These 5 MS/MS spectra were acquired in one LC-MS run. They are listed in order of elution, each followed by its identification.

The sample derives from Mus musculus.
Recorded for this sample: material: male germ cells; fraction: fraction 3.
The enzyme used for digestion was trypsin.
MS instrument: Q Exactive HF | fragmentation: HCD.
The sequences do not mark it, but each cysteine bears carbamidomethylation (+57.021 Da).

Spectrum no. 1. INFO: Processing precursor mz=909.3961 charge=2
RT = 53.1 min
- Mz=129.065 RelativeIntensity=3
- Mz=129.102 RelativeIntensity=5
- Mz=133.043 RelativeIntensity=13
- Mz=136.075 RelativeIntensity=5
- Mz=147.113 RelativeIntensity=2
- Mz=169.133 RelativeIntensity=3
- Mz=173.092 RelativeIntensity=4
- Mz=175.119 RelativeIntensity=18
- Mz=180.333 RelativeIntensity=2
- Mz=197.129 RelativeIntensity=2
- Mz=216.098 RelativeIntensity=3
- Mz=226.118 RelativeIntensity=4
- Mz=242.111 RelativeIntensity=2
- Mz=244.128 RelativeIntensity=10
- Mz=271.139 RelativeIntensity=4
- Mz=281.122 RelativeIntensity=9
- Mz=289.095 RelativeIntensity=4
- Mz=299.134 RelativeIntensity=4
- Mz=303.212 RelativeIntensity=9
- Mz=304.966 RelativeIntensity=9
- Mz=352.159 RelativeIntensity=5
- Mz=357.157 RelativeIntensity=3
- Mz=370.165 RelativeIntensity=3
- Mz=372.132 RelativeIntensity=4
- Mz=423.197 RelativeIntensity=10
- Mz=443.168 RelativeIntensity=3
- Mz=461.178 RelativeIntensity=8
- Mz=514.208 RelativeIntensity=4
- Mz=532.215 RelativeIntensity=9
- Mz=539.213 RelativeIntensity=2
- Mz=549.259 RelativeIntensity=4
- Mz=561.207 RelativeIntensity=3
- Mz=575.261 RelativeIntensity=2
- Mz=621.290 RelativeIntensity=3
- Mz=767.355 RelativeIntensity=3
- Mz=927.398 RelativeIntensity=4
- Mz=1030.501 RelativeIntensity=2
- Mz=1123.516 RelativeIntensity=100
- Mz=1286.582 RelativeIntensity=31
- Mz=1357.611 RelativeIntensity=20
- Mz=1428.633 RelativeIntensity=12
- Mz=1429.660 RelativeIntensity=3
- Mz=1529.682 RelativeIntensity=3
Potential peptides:
1. AGCTAAYPVCFASASER (0.99)
Formula: C76H116N22O26S2; Residues whose order the peaks leave open: A1-G2, P8-V9, F11-A12, S13-E16
Labelled peaks:
129.065  b2
133.043  imm C(cam)
136.075  imm Y
169.133  internal PV-CO
173.092  internal TA
175.119  y1
197.129  internal PV
226.118  internal TAA-H2O
244.128  internal TAA
289.095  b3
357.157  internal PVC
372.132  b4-H2O
443.168  b5-H2O
461.178  b5
514.208  b6-H2O
532.215  b6
549.259  y5
575.261  internal PVCFA
767.355  y7
927.398  y8
1123.516  y10
1286.582  y11
1357.611  y12
1428.633  y13
1529.682  y14

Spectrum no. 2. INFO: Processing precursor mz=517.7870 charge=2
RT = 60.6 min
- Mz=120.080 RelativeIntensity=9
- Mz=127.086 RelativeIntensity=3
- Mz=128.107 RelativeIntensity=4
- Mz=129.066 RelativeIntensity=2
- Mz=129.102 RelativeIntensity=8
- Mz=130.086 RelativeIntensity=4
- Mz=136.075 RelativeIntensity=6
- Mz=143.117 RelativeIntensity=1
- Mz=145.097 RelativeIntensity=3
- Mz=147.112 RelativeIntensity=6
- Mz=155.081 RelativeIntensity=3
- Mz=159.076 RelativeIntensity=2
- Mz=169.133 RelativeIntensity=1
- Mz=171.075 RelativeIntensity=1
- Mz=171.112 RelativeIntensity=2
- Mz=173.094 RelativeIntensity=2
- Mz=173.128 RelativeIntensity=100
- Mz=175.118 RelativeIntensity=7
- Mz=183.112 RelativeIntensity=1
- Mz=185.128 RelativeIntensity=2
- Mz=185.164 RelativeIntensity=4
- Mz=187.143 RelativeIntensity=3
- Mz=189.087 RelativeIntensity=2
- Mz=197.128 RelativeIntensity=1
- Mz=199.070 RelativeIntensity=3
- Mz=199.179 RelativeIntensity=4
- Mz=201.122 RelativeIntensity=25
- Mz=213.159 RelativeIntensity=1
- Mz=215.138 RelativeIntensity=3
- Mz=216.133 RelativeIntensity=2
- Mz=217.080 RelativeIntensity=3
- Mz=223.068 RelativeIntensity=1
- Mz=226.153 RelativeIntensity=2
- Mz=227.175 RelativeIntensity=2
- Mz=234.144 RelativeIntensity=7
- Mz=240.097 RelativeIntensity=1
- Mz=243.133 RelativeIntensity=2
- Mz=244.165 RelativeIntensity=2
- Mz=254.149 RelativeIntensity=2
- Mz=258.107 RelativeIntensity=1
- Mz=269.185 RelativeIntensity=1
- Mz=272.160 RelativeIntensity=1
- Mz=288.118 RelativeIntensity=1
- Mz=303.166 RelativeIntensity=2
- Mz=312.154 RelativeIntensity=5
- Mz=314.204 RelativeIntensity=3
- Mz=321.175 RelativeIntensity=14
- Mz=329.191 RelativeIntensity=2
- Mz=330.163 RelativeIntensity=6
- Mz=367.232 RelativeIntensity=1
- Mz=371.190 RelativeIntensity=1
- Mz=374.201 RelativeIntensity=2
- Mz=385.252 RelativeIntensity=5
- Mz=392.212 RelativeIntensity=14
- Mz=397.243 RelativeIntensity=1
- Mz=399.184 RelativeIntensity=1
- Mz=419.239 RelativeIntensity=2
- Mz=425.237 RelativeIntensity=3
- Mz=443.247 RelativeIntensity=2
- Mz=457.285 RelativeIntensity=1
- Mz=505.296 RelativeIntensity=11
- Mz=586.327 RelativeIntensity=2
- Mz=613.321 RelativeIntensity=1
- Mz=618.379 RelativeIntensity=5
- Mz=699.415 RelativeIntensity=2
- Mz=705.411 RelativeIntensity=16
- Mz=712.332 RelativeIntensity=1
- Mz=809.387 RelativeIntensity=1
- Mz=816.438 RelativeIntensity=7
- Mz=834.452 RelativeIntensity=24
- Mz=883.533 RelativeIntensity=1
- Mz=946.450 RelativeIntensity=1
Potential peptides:
1. SLESLLASSK (0.99)
Formula: C44H79N11O17; Residues whose order the peaks leave open: S1-L2
Labelled peaks:
129.102  y1-H2O
130.086  y1-NH3
147.112  y1
159.076  internal AS
173.128  a2
183.112  b2-H2O
185.128  internal LA
189.087  internal ES-CO
199.070  internal ES-H2O
199.179  internal LL-CO
201.122  b2
215.138  internal LE-CO
216.133  y2-H2O
217.080  internal ES
227.175  internal LL
234.144  y2
243.133  internal LE
254.149  internal LAS-H2O
272.160  internal LAS
303.166  y3-H2O
312.154  b3-H2O
314.204  internal SLL
321.175  y3
330.163  b3
374.201  y4-H2O
392.212  y4
399.184  b4-H2O
443.247  internal LESL
505.296  y5
618.379  y6
705.411  y7
816.438  y8-H2O
834.452  y8

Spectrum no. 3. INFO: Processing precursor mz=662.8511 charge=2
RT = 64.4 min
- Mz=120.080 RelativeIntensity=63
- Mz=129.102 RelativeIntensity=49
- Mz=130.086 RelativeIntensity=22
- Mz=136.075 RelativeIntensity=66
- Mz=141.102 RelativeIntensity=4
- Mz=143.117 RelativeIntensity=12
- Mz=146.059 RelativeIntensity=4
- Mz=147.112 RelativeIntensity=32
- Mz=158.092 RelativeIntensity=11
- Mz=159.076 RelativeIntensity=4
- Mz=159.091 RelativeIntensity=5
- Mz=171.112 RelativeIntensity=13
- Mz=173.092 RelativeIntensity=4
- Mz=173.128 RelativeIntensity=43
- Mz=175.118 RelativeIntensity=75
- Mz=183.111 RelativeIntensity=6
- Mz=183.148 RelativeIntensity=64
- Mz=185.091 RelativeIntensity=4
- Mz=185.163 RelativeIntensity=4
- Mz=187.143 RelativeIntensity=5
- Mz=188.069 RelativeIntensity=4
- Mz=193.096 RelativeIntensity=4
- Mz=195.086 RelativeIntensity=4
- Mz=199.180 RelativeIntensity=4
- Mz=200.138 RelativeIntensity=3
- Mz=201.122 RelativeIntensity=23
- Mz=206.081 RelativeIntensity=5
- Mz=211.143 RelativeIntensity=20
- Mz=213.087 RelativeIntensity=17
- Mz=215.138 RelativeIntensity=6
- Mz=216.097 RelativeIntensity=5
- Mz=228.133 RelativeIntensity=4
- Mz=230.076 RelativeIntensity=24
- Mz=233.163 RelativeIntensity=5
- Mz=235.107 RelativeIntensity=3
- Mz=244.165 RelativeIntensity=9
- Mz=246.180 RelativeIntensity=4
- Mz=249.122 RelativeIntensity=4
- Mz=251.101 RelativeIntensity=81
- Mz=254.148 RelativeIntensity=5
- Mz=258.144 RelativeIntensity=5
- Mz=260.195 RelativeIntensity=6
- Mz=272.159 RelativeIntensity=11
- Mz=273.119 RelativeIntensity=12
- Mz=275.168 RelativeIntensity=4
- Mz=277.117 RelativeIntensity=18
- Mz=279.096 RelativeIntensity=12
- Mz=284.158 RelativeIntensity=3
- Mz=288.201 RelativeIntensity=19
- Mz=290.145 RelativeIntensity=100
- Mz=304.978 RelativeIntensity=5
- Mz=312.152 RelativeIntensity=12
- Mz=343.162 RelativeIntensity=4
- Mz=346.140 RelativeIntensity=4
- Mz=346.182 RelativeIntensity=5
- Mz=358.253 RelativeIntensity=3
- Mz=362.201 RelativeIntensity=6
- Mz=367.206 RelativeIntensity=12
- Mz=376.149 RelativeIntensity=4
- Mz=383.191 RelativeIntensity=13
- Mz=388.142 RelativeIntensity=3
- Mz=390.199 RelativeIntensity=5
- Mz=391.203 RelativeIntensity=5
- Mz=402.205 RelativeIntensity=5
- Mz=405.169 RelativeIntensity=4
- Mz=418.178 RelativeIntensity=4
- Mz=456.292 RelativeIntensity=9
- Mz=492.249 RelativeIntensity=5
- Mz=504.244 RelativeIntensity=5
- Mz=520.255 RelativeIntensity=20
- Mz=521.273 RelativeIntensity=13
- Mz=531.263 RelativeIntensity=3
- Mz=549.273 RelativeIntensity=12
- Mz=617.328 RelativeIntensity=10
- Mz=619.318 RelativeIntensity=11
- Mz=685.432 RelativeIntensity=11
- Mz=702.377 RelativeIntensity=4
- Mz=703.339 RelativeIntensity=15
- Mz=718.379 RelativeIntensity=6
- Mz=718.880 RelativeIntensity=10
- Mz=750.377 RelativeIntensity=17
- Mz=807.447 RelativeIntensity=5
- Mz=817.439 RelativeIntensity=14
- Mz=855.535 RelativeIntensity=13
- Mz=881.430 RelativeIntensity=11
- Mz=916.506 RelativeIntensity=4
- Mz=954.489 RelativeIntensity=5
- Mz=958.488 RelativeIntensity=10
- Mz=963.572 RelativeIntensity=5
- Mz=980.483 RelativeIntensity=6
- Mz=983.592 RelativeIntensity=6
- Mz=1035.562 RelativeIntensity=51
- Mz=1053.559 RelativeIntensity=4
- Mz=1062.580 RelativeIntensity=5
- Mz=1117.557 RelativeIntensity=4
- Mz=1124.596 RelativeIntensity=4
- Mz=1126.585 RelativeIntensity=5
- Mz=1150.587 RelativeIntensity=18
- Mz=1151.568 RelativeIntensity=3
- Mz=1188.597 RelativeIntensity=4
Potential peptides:
1. [Gln->pyro-Glu]-QVRPMLLVDDR (0.99)
Formula: C57H97N17O17S; Residues whose order the peaks leave open: Q1-R3, P4-L6
Labelled peaks:
158.092  y1-NH3
175.118  y1
183.111  a2
193.096  b2-H2O
273.119  y2-NH3
290.145  y2
346.182  b6-NH3++
367.206  b3
388.142  y3-NH3
405.169  y3
504.244  y4
617.328  y5
958.488  y8
1035.562  b9
1150.587  b10
Looks chimeric with: DYPLPDVAHVTM[Oxidation]LSASQK, 3+, precursor 663.33. Ions: y1 147.112, y2 275.168, b2 279.096, y3 362.201, b3 376.149, y8 881.430, y10 1117.557, y11 1188.597

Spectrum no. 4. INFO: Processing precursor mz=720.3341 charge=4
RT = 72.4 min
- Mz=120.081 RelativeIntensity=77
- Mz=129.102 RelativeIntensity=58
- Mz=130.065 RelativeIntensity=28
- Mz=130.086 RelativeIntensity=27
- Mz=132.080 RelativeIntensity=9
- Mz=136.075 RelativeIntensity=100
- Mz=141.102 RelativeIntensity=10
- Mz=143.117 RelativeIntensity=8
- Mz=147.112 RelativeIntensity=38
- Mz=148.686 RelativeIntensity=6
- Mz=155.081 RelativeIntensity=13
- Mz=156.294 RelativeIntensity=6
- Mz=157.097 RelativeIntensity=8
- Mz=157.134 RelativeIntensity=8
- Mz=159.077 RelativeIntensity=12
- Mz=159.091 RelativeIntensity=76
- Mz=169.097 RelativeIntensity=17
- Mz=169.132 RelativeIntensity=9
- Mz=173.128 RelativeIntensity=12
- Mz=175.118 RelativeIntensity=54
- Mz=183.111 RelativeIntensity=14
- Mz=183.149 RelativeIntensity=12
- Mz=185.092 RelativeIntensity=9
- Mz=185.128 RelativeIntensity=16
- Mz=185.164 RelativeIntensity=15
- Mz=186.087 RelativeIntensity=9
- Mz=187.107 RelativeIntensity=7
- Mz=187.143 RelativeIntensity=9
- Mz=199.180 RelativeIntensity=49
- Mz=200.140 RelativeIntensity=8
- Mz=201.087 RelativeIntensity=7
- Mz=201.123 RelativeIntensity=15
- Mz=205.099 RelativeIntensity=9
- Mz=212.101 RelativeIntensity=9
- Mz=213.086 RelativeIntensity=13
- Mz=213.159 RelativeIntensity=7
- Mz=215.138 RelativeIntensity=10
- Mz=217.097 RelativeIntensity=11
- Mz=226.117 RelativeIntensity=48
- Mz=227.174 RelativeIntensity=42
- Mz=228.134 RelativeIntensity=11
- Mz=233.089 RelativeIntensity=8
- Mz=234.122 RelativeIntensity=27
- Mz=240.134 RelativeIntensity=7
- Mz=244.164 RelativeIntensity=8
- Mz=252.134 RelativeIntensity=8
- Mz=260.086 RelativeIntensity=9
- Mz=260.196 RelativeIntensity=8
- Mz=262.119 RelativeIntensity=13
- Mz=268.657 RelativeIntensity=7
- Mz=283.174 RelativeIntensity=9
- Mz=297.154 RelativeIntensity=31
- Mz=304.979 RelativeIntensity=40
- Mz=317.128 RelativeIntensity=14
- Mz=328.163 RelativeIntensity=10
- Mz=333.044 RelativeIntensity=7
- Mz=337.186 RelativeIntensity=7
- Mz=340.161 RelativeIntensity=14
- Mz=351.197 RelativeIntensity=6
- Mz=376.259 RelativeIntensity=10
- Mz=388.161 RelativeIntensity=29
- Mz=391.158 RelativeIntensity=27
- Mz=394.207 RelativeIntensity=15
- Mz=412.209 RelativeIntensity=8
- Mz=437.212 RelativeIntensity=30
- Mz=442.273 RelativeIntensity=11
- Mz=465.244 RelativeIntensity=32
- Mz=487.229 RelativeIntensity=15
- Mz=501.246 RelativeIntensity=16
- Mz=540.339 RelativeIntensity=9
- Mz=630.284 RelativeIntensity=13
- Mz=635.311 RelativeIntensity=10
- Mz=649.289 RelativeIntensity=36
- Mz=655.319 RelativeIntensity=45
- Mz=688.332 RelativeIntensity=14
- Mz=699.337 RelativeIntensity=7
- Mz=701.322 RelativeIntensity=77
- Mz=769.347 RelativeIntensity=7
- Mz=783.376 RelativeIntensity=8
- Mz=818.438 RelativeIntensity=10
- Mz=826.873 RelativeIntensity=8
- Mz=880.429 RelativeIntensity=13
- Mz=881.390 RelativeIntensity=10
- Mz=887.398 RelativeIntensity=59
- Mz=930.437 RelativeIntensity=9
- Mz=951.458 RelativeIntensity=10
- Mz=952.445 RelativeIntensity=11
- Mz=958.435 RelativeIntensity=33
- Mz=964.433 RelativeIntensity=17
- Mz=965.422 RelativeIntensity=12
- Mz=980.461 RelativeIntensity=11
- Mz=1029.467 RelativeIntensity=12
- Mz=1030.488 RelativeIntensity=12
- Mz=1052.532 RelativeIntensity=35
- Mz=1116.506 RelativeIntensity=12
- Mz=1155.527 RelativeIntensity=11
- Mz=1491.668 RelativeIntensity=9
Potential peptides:
1. MGQAVPAPAGAPPGGQPDYSAAWAEYYR (0.99)
Formula: C130H184N34O39S; Residues whose order the peaks leave open: M1-Q3, P6-A7, P8-G10, P12-Q16, P17-Y19
Labelled peaks:
136.075  imm Y
159.091  imm W
175.118  y1
212.101  internal PGG
226.117  internal PAG
240.134  internal APA
252.134  internal PPG
297.154  internal APAG
317.128  b3
337.186  internal PAPA
340.161  internal PGGQ
388.161  b4
394.207  internal PAPAG
437.212  internal PPGGQ
465.244  internal PAPAGA
487.229  b5
501.246  y3
630.284  y4
655.319  b7
701.322  y5
880.429  b10
887.398  y6
951.458  b11
958.435  y7
964.433  y17++
1029.467  y8
1030.488  b12-H2O
1116.506  y9
1491.668  y12

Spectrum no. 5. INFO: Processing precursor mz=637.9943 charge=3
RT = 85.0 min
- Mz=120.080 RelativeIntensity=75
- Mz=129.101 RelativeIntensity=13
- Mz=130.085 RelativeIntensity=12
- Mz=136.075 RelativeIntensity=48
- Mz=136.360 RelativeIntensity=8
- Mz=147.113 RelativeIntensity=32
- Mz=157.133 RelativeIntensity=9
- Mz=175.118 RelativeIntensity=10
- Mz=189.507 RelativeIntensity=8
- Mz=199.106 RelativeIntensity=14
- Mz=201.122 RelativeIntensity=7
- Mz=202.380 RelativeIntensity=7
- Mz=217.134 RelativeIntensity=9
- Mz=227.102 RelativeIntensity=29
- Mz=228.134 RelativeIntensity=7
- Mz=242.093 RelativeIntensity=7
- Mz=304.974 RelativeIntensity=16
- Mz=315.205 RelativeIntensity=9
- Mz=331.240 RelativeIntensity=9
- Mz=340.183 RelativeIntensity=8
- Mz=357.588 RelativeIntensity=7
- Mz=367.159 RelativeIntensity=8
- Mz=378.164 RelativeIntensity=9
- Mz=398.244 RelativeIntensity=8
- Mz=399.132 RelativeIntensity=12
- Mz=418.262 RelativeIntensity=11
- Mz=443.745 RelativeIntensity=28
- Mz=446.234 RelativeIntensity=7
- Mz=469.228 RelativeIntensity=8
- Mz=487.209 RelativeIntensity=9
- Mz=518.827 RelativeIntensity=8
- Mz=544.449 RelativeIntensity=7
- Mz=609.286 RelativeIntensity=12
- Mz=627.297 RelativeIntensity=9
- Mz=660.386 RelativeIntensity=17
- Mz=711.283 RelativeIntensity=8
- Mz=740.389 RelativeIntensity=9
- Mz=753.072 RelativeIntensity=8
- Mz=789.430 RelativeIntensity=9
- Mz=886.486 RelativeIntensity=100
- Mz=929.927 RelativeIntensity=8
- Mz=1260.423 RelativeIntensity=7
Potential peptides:
1. LASFYEMAIPELESAIK (0.90)
Formula: C88H138N18O27S; Residues whose order the peaks leave open: L1-I9, L12-E13, A15-I16
Labelled peaks:
120.080  imm F
129.101  y1-H2O
130.085  y1-NH3
136.075  imm Y
147.113  y1
157.133  a2
199.106  internal PE-CO
201.122  y4-NH3++
227.102  internal PE
331.240  y3
340.183  internal IPE
418.262  y4
443.745  y8++
469.228  internal PELE
627.297  internal PELESA
660.386  y6
789.430  y7
886.486  y8